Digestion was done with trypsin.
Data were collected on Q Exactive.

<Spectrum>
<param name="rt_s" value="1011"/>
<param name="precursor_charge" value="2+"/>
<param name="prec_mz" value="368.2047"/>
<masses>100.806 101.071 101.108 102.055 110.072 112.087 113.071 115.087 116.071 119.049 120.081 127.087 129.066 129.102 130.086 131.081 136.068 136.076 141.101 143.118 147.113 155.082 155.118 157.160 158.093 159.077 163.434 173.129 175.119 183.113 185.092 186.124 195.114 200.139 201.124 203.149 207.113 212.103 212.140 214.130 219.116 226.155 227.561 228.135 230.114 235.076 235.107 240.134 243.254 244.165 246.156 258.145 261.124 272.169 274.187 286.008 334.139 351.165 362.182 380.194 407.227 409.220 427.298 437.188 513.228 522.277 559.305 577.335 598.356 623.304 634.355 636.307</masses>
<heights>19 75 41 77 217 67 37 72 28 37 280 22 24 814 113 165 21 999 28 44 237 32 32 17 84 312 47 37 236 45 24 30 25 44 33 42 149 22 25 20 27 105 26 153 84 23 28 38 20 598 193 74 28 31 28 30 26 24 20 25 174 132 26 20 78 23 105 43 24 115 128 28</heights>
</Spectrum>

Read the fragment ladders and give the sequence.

A neutral mass of 734.395 Da follows from the precursor at m/z 368.2047 with charge 2+.

y series, C-terminal residue first, counted from water plus a proton (19.018):
y1 147.113: +128.095 = K
y2 244.165: +97.052 = P
y3 407.227: +163.062 = Y
y5 577.335: +170.108 = tentatively A + V, or G + L/I, order unknown
y6 634.355: +57.020 = G
From the final y ion to the whole peptide (MH+): 101.05 = T

b series, read from the N-terminus, beginning at a proton (1.007):
b2 159.077: +158.070 = tentatively A + S, or G + T, order unknown
b3 230.114: +71.037 = A

b 230.114 plus y 407.227 differs from the neutral mass plus two protons by 99.07 = V

The match is TGAVYPK (calculated mass 734.396 Da).

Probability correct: 99%
Peak identities:
101.07: GA-28 internal
101.11: Imm-K
129.07: GA internal
129.10: y_1-18
130.09: y_1-17
131.08: a_2
136.08: Imm-Y
147.11: y_1
159.08: b_2
212.10: b_3-18
226.16: y_2-18
228.14: GAV internal
230.11: b_3
244.17: y_2
261.12: YP internal
407.23: y_3
577.34: y_5
634.36: y_6